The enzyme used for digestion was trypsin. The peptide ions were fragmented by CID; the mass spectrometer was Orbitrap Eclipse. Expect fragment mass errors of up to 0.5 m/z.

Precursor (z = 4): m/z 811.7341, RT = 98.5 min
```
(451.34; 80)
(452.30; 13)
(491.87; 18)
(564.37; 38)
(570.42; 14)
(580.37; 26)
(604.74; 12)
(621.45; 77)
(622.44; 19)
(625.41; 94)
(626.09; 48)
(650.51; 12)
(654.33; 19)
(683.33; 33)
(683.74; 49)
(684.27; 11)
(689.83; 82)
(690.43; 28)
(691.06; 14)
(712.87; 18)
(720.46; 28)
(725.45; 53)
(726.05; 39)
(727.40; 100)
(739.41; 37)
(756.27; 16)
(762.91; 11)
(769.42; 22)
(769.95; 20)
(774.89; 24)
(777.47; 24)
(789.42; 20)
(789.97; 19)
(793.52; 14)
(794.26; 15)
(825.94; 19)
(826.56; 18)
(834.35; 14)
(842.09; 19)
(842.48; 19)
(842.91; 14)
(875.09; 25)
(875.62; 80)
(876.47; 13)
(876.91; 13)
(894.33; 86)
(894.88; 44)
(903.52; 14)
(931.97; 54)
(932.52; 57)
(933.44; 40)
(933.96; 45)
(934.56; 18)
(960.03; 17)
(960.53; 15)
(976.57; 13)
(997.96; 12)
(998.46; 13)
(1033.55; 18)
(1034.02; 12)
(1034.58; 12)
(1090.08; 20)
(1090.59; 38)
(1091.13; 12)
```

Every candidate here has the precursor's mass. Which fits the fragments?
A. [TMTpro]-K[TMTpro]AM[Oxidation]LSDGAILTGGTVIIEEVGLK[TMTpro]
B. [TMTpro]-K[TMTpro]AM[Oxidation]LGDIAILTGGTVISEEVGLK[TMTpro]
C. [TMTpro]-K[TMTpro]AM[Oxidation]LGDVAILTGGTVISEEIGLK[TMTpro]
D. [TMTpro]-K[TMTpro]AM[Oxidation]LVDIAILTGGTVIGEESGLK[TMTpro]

B, namely [TMTpro]-K[TMTpro]AM[Oxidation]LGDIAILTGGTVISEEVGLK[TMTpro]. Compare the matched b and y ions: 5 for A, 12 for B, 6 for C and 4 for D.

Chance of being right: 99%
Fragment assignments: 451.34 y1 | 452.30 y1 13C | 564.37 y2 | 621.45 y3 | 622.44 y3 13C | 712.87 b8^2+ | 720.46 y4 | 769.42 b9^2+ | 933.96 b13^2+ | 960.53 y6-H2O | 1033.55 b15^2+ | 1090.59 b16^2+